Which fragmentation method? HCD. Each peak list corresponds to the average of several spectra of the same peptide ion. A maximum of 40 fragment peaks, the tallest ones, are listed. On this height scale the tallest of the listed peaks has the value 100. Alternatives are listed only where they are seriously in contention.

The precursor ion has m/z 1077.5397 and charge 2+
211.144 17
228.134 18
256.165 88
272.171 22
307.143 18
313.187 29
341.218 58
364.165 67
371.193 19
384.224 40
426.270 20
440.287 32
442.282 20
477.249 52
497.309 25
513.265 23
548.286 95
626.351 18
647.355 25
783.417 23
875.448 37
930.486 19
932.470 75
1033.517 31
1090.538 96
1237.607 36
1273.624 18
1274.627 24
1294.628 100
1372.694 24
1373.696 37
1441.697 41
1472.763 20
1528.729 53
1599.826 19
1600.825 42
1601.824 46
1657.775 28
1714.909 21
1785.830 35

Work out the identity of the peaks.
y2 +C[Carbamidomethyl]K = 307.14 | y3 +G = 364.17 | y4 +L = 477.25 | y5 +A = 548.29 | y6 +V = 647.36 | y8 +PM = 875.45 | y9 +G = 932.47 | y10 +T = 1033.52 | y11 +G = 1090.54 | y12 +F = 1237.61 | y13 +G = 1294.63 | y14 +F = 1441.70 | y15 +S = 1528.73 | y16 +E = 1657.78 | y18 +GA = 1785.83 | b3 +AAI = 256.17 | b5 +LG = 426.27 | b6 +A = 497.31 | b7 +E = 626.35 | int(VALG) = 341.22 | int(LGAE) = 371.19

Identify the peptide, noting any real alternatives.
AAILGAESFGFGTGPMVALGC[Carbamidomethyl]K (very high)

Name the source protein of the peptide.
Glutamate synthase [NADPH] large chain (gltB, P09831), residues 1082 to 1103.